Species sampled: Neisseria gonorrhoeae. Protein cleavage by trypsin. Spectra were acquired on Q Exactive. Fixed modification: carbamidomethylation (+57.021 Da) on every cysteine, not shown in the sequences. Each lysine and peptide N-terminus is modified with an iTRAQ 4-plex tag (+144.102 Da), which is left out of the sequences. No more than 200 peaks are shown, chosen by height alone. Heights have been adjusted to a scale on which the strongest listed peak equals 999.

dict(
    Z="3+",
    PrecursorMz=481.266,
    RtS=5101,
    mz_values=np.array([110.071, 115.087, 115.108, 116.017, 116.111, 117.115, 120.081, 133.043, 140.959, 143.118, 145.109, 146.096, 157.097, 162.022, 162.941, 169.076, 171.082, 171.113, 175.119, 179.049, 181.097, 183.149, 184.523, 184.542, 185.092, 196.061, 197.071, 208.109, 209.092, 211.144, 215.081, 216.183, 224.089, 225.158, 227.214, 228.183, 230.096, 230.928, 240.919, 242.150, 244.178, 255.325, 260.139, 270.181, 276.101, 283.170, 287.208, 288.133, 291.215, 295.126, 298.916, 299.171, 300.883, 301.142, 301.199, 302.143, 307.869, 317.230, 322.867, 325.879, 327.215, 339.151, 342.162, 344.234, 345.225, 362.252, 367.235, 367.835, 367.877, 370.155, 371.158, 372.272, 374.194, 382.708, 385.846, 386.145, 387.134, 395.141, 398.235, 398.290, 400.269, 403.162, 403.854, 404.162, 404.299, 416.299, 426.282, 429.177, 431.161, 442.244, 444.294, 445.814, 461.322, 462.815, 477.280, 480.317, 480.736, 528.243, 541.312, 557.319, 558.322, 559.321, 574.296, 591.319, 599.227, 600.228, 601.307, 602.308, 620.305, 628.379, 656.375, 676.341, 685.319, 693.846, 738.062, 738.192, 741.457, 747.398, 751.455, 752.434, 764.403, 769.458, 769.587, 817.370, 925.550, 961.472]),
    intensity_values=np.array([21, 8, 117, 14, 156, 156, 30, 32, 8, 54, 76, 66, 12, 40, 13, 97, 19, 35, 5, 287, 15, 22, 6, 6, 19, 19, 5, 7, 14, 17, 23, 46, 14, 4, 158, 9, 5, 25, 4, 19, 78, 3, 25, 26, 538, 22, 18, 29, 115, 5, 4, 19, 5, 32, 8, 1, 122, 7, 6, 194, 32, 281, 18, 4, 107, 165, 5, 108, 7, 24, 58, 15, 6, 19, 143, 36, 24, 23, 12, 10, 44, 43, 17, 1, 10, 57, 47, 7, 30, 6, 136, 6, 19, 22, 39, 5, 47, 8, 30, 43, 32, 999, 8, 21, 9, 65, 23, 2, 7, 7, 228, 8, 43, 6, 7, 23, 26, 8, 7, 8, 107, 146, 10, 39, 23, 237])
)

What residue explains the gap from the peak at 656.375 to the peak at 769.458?
With a residue mass of 113.084, leucine or isoleucine (L/I) matches the gap of 113.083.

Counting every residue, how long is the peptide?
12 residues long.

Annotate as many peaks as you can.
115.108  reporter
116.111  reporter
117.115  reporter
133.043  imm. C(cam)
143.118  int. GL-28
145.109  cleaved tag
157.097  int. VG
171.113  int. GL
179.049  y1
183.149  int. PL-28
211.144  int. PL
216.183  a1
242.150  int. LQ
244.178  b1
270.181  int. LVG
276.101  y2
299.171  int. GLQ
317.230  a2
327.215  b2-18
345.225  b2
367.235  int. PLVG
387.134  y3-17
416.299  a3
426.282  b3-18
444.294  b3
480.317  int. PLVGL
541.312  b4-18
559.321  b4
628.379  a5
656.375  b5
751.455  b6-18
769.458  b6
925.550  b8

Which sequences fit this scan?
VTVDPLVGLQPC, 99%